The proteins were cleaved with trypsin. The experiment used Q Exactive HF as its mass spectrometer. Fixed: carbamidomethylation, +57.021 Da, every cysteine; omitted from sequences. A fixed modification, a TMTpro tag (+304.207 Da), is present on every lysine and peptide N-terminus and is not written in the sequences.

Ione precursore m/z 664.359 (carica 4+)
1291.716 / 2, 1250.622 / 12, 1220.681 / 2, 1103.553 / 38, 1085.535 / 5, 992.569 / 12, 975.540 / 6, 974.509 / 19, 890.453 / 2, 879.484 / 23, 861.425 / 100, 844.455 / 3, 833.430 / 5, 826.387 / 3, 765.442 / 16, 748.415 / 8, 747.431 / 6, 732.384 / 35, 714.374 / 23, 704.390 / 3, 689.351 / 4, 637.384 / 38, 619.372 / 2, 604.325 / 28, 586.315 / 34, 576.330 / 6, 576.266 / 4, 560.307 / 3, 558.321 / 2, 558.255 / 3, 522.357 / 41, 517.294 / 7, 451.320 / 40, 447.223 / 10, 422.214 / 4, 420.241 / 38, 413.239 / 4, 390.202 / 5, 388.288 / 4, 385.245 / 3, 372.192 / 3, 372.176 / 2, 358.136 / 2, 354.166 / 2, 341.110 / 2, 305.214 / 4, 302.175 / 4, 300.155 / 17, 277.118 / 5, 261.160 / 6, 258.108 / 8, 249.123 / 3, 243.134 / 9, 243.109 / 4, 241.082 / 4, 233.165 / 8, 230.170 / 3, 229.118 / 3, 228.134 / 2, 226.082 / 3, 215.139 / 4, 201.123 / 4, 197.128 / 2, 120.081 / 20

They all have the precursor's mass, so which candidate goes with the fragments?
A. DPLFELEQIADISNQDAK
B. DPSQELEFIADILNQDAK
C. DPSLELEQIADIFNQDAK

Choose B, DPSQELEFIADILNQDAK.

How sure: very strong
Explained peaks: 861.425 is b5, 522.357 is y2, 451.320 is y1, 420.241 is b1, 637.384 is y3, 1103.553 is b7, 732.384 is b4, 586.315 is b3-H2O, 604.325 is b3, 714.374 is b4-H2O, 879.484 is y5, 120.081 is immonium F, 974.509 is b6, 300.155 is internal-IAD, 765.442 is y4, 992.569 is y6, 1250.622 is b8, 447.223 is internal-FIAD, 243.134 is internal-EL, 258.108 is internal-QE, 748.415 is y4-NH3, 233.165 is internal-FI-CO, 517.294 is b2, 261.160 is internal-FI, 576.330 is a3, 975.540 is y6-NH3, 747.431 is y4-H2O, 277.118 is internal-EF, 390.202 is internal-LEF, 833.430 is a5, 1085.535 is b7-H2O, 305.214 is intact tag, 413.239 is internal-IADI, 243.109 is internal-NQ, 201.123 is internal-DI-CO, 215.139 is internal-EL-CO, 372.192 is internal-LEF-H2O, 704.390 is a4, 249.123 is internal-EF-CO, 229.118 is internal-DI, 358.136 is internal-NQD, 372.176 is internal-ELE, 1220.681 is y8, 1291.716 is y9, 619.372 is y3-H2O, 228.134 is internal-LN, 354.166 is internal-ELE-H2O